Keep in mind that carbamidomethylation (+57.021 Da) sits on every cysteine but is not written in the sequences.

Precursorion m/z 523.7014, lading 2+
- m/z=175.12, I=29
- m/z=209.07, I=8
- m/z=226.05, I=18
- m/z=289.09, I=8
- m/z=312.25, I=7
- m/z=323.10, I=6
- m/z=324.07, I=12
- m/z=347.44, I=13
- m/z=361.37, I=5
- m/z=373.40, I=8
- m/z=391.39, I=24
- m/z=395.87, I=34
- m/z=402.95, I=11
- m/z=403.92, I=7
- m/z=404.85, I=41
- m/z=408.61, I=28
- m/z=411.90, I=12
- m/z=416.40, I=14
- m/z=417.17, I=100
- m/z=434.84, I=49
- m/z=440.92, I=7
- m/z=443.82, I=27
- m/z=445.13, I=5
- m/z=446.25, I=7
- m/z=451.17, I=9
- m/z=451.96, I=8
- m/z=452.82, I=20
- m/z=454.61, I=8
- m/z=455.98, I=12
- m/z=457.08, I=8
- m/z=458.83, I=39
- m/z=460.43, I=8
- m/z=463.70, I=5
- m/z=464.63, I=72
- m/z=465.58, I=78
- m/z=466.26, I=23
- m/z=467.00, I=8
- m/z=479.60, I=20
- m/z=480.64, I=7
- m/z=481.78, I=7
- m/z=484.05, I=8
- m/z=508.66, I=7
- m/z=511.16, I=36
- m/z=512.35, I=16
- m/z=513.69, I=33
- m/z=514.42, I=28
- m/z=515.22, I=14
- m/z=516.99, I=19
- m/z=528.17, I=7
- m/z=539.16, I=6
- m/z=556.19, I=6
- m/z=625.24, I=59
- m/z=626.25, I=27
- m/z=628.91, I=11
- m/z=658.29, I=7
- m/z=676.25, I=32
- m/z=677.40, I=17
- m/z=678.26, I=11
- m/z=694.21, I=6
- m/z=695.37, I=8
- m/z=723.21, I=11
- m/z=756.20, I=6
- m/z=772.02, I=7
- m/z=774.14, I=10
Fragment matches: y1+ at 175.12, y2+ at 312.25, y5+ at 723.21, b2+ at 324.07, y4-H3PO4+ at 528.17, y5-H3PO4+ at 625.24, y6-H3PO4++ at 391.39, b2-H3PO4+ at 226.05, b3-H3PO4+ at 323.10
Peptide matches:
1. S[Phospho]RPS[Phospho]FHR 99%
Monoisotopic mass: 1045.3896 Da
Intensity explained: 14%
Bonds covered: 3 of 6
Stretches of unproven order: S1-R2, P3-F5

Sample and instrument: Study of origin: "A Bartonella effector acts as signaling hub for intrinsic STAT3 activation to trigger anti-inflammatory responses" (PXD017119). Sample: Mus musculus. Sample conditions: strain: JAWS II; extract: TiO2 phosphopeptide enrichment. The instrument used was LTQ Orbitrap Elite. Low-resolution MS/MS; allow 0.5 m/z on fragment masses.